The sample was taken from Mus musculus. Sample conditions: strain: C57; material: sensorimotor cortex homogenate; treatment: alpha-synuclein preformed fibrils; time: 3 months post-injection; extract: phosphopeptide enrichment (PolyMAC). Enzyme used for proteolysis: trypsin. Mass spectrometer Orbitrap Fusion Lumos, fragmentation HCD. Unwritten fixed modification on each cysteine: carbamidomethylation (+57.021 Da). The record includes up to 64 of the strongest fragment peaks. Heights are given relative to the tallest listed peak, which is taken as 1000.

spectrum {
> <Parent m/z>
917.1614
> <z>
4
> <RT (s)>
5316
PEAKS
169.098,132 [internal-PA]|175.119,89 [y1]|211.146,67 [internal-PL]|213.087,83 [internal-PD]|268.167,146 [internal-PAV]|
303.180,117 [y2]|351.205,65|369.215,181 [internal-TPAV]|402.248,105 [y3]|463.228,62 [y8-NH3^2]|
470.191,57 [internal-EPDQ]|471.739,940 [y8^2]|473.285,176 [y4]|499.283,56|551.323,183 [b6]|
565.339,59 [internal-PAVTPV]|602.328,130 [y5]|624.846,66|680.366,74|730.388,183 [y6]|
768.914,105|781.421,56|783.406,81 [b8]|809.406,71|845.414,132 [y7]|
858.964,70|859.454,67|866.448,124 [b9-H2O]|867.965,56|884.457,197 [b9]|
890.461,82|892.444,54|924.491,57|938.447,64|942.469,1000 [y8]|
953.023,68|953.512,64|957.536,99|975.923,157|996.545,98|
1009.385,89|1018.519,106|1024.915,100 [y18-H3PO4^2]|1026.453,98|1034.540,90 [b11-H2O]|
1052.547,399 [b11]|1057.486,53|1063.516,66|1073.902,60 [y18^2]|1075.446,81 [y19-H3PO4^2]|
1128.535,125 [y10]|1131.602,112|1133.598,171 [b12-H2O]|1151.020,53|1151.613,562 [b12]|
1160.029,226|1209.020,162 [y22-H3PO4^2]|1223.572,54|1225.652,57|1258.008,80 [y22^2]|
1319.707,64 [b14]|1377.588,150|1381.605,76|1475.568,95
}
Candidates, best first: {"GPSPLVTMTPAVPAVTPVDEES(+79.97)S(+79.97)DGEPDQEAVQR": "80%", "GPSPLVTMTPAVPAVT(+79.97)PVDEES(+79.97)SDGEPDQEAVQR": "10%", "GPSPLVTMTPAVPAVT(+79.97)PVDEESS(+79.97)DGEPDQEAVQR": "5%"}
Localization is not certain.
Source protein: Serine/threonine-protein kinase SIK3 (Sik3, Q6P4S6)
Protein positions: 570-603
Species: Mus musculus
Neutral mass: 3664.616 Da